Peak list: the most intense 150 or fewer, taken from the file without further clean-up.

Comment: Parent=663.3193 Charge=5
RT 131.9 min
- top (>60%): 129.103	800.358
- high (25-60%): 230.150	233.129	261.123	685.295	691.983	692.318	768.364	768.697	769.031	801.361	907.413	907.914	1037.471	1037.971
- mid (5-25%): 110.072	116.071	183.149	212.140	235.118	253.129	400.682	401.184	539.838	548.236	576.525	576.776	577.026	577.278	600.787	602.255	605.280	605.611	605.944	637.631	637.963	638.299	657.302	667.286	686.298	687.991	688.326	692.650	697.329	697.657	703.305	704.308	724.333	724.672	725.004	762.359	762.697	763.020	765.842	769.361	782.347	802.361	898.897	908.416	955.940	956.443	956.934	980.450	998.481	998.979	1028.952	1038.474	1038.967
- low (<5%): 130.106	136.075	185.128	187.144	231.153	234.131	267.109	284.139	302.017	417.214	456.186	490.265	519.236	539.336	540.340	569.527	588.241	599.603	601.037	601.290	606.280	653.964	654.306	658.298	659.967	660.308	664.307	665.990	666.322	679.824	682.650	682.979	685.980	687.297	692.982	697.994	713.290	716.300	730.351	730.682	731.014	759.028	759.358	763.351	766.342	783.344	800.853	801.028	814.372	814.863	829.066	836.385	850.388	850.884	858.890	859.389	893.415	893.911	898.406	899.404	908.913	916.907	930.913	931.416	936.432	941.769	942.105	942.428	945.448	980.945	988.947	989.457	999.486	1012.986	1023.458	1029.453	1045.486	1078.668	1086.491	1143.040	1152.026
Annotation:
y1: 116.071
y2: 253.129
y5: 602.255
y6: 703.305
y7: 800.358
y7^2: 400.682
y25^3: 941.769
b2: 230.150
b4: 490.265
b8: 945.448
b18^2: 1045.486
b18^3: 697.329
b19^3: 730.351
b20^3: 768.364
y2-H2O: 235.118
y6-H2O: 685.295
y7-H2O: 782.347
b2-H2O: 212.140
b20-H2O^2: 1143.040
int. PWGD: 456.186
int. PTGYE: 548.236
int. PYPWGD: 716.300
Imm-H: 110.072
Imm-Y: 136.075
b2 M+1: 231.153
y7^2 M+1: 401.184
y6-H2O M+1: 686.298
y6-H2O M+2: 687.297
b18^3 M+1: 697.657
b18^3 M+2: 697.994
y6 M+1: 704.308
b19^3 M+1: 730.682
b19^3 M+2: 731.014
b20^3 M+1: 768.697
b20^3 M+2: 769.031
b20^3 M+3: 769.361
y7-H2O M+1: 783.344
y7 M+1: 801.361
y7 M+2: 802.361
y25^3 M+1: 942.105
Assignment: TKPYPWGDGNHTLFHNSHVNPLPTGYEHP
ID confidence: fairly confident, 90%
Modifications: none; Chemical formula: C152H210N42O43; Calculated mass: 3311.5537 Da; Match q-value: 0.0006; Protein match: Cytochrome c oxidase subunit 6A2, mitochondrial (COX6A2, Q02221); Residues: 69-97; Species: Homo sapiens; Neutral mass: 3311.560 Da

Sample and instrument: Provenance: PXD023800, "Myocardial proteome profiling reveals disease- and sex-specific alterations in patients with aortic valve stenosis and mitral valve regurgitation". The biological source of the sample is Homo sapiens. Left ventricular myocardial biopsies from patients with aortic valve stenosis, mitral valve regurgitation and healthy donor hearts were profiled by label-free proteomics to find disease- and sex-specific protein changes. Individual samples were measured on an Orbitrap Fusion, and a pooled reference peptide mix from all groups was measured on a Q Exactive HF-X. Protease used: trypsin. Fragmentation was carried out by HCD.